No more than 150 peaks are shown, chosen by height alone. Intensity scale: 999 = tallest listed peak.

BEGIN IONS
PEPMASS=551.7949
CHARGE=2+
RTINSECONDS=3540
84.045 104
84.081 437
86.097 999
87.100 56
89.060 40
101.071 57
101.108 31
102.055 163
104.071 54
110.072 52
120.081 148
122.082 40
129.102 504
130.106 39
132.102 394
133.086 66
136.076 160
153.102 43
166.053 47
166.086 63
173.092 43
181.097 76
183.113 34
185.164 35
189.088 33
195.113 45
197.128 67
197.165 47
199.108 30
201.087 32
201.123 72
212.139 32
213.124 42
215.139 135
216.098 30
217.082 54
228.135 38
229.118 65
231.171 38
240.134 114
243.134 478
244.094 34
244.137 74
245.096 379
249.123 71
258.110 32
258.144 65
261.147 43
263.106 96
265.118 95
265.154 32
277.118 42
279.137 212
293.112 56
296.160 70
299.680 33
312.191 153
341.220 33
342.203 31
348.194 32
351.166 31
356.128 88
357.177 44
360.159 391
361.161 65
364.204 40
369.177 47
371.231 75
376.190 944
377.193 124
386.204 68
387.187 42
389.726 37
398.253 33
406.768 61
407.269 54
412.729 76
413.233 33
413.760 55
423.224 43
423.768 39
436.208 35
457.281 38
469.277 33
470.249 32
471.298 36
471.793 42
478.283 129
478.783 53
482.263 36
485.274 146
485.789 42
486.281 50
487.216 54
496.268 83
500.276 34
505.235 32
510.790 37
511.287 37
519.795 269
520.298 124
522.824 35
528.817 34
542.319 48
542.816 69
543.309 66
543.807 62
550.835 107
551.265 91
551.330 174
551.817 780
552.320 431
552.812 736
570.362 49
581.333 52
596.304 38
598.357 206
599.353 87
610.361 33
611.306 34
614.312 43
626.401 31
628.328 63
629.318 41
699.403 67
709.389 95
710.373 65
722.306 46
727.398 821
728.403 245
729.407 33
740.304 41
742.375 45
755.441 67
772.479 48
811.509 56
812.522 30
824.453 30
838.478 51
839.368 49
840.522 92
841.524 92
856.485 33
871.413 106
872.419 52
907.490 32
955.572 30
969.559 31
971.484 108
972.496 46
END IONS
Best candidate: KEQVLEPM[Oxidation]L [high, 99%]
PTMs: oxidation on M8
Chemical formula: C48H83N11O16S
Monoisotopic mass: 1101.5740 Da
Intensity explained: 43%
Backbone bonds with an ion: 7 of 8
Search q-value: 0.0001
Fragment assignments: y(1) 132.102; y(2) 279.137; y(3) 376.190; y(4) 505.235; b(2) 258.144; b(3) 386.204; b(4) 485.274; b(5) 598.357; b(5)++ 299.680; b(6) 727.398; b(6)++ 364.204; b(7) 824.453; b(7)++ 412.729; b(8) 971.484; y(2)-CH4SO 215.139; y(3)-CH4SO 312.191; b(2)-H2O 240.134; b(3)-NH3 369.177; b(5)-NH3 581.333; b(6)-H2O 709.389; b(6)-NH3 710.373; b(8)-CH4SO 907.490; a(1) 101.108; a(5) 570.362; a(6) 699.403; prec-CH4SO++ 519.795; internal-QVL 341.220; internal-VLE 342.203; internal-EQV 357.177; immonium E-H2O 84.045; immonium K-NH3 84.081; immonium L/I 86.097; immonium Q 101.071; immonium E 102.055; immonium L/I M+1 87.100; y(3) M+1 377.193; b(7)++ M+1 413.233; b(4) M+1 486.281; prec-CH4SO++ M+1 520.298; b(6) M+1 728.403; b(6) M+2 729.407; b(8) M+1 972.496

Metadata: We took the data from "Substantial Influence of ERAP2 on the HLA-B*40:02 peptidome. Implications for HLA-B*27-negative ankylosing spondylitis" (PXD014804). The analysed material came from Homo sapiens. Experimental condition: strain: HMy2.C1R transfected with HLA-B*40:02; material: B lymphoblastoid cells; extract: HLA class I-bound peptides (W6/32 immunoaffinity, acid elution). No protease was added before measurement. The fragmentation method was HCD, and the measurements were made on Q Exactive.